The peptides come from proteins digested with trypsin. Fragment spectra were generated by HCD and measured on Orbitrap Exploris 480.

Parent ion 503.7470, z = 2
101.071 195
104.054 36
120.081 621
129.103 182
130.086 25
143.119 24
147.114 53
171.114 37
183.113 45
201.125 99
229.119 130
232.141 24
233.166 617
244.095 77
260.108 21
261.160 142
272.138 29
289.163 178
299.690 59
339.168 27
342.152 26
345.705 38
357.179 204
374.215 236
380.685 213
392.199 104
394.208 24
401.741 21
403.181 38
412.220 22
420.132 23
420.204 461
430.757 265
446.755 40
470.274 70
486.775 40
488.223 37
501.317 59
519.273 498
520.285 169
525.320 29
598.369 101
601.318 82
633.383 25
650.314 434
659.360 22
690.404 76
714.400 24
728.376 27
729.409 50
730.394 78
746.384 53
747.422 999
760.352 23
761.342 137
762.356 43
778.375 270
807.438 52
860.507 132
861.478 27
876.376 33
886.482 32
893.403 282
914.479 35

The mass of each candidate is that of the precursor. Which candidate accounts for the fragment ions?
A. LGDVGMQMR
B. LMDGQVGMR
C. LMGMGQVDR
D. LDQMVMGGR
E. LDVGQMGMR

D, which is LDQMVMGGR. Matches among the b and y ions: 2 for A, 2 for B, 2 for C, 10 for D and 3 for E.

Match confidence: high
Fragment ions:
ion	m/z
y2	232.14
y3	289.16
y4	420.20
y5	519.27
y6	650.31
y7	778.38
y8	893.40
b2	229.12
b3	357.18
b4	488.22
y3-NH3	272.14
y4-NH3	403.18
y7-NH3	761.34
y8-NH3	876.38
b3-H2O	339.17
a2	201.13
imm(Q)	101.07
imm(M)	104.05
Likely co-fragmented peptide: FLGGIKNMK, charge 2, m/z 504.29; its peaks: y1 147.11, b2 261.16, y3 392.20, y5 633.38, y6 690.40, y7 747.42, y8 860.51